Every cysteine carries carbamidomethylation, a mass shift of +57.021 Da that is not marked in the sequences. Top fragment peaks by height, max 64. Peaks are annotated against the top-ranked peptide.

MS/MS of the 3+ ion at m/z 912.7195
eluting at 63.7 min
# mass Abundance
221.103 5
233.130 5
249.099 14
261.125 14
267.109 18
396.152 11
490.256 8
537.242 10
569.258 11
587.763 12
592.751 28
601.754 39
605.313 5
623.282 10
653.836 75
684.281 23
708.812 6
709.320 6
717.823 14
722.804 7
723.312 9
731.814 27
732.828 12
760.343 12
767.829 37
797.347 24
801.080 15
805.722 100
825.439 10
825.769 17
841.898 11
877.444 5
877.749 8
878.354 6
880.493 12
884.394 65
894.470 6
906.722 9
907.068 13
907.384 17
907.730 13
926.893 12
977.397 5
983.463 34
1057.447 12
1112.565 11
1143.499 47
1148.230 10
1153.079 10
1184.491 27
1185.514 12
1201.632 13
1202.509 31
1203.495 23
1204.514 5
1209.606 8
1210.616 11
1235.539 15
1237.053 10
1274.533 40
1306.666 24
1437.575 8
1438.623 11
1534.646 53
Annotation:
y4: 569.26
y5: 684.28
y7: 884.39
y8: 983.46
y9: 1143.50
y10: 1274.53
y11: 1437.58
y12: 1534.65
y12++: 767.83
y17++: 1057.45
y20++: 1235.54
b2: 267.11
b3: 396.15
b5: 623.28
b6: 760.34
b8: 977.40
b10: 1202.51
b10++: 601.75
b12++: 731.81
b15++: 926.89
b2-H2O: 249.10
b10-H2O: 1184.49
b10-H2O++: 592.75
b12-H2O++: 722.80
b12-NH3++: 723.31
precursor-H2O+++: 906.72
int. PY-CO: 233.13
int. PY: 261.13
Putative peptide: EHEQVHCGPQPYMCVSIDCYAR, high
PTMs: only the fixed ones; Molecular formula: C114H170N34O37S4; Calculated mass: 2735.1349 Da; Error: +0.6 ppm; Intensity explained: 53%; Cleavages seen: 13 of 21; Taxon: Homo sapiens; Observed mass: 2735.137 Da; Stretches of unproven order: E1-H2, Q4-V5, C7-G8, P9-Q10, S16-I17, C19-R22

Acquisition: The sample was taken from Homo sapiens. Recorded for this sample: strain: U2OS; treatment: untreated; time: 0 h; extract: His10-SUMO-2 conjugate purification (denaturing). Digestion was done with trypsin. Fragmentation by HCD.